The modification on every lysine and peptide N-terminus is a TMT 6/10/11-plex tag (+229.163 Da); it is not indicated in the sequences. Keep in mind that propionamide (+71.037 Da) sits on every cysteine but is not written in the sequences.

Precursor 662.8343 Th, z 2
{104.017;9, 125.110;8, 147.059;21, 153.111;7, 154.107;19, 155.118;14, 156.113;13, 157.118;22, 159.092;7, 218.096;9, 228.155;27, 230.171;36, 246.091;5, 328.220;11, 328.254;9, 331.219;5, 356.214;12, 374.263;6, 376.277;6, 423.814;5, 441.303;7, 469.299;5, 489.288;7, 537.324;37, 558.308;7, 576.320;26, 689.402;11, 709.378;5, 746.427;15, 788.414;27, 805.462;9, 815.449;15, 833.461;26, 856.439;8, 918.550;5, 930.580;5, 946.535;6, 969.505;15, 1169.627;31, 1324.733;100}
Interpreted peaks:
331.219	b1
489.288	b3
576.320	b4
689.402	b5
746.427	b6
833.461	b7
946.535	b8
558.308	b4-H2O
815.449	b7-H2O
805.462	a7
918.550	a8
230.171	tag ion
Sequence: TSASIGSLCAD
Certainty: 0.99
Elemental formula: C51[13C]4H94N13[15N]O21S | Theoretical neutral mass: 1323.6543 Da | Mass error: -0.2 ppm | Explained intensity: 27% | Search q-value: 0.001 | Species: Mus musculus | Neutral mass: 1323.654 Da | Cleavage: one end was not made by the enzyme

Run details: Sample source (organism): Mus musculus. Recorded for this sample: material: brain myelin; mixed conditions: wild type and FA2H knockout at 6, 13 and 17 months. Proteins were proteolysed with trypsin. Measured on LTQ Orbitrap Velos. Processing: isotope clusters collapsed and converted to charge 1; other peaks left as measured.